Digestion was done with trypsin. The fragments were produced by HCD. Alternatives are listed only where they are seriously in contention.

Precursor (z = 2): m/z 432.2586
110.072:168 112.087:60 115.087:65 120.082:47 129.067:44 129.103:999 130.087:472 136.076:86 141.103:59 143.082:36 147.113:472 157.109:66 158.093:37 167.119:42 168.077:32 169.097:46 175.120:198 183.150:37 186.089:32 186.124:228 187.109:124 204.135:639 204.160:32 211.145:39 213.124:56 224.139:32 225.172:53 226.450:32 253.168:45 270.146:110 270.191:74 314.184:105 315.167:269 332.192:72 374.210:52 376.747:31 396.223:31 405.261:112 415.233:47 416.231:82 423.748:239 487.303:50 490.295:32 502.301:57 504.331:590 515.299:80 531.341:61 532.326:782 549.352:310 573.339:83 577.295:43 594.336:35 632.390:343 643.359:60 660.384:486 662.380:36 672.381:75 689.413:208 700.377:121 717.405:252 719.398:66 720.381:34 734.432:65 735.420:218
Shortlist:
1) RLYVQGK | 50%
2) RIYVQGK | 50%
I/L variants: identical fragment masses.
Explained peaks for the first candidate:
110.072 168 ?
112.087 60 imm(R-NH3)
115.087 65 ?
120.082 47 ?
129.067 44 ?
129.103 999 y1-H2O
130.087 472 y1-NH3
136.076 86 imm(Y)
141.103 59 ?
143.082 36 ?
147.113 472 y1
157.109 66 ?
158.093 37 int QG-CO
167.119 42 ?
168.077 32 ?
169.097 46 ?
175.120 198 ?
183.150 37 ?
186.089 32 int QG
186.124 228 y2-H2O
187.109 124 y2-NH3
204.135 639 y2
204.160 32 ?
211.145 39 ?
213.124 56 ?
224.139 32 ?
225.172 53 ?
226.450 32 ?
253.168 45 b2-NH3
270.146 110 ?
270.191 74 b2
314.184 105 y3-H2O
315.167 269 y3-NH3
332.192 72 y3
374.210 52 ?
376.747 31 ?
396.223 31 ?
405.261 112 a3
415.233 47 ?
416.231 82 b3-NH3
423.748 239 p-NH3 2+
487.303 50 ?
490.295 32 ?
502.301 57 ?
504.331 590 a4
515.299 80 b4-NH3
531.341 61 ?
532.326 782 b4
549.352 310 ?
573.339 83 ?
577.295 43 y5-NH3
594.336 35 ?
632.390 343 a5
643.359 60 b5-NH3
660.384 486 b5
662.380 36 ?
672.381 75 ?
689.413 208 a6
700.377 121 b6-NH3
717.405 252 b6
719.398 66 ?
720.381 34 ?
734.432 65 ?
735.420 218 ?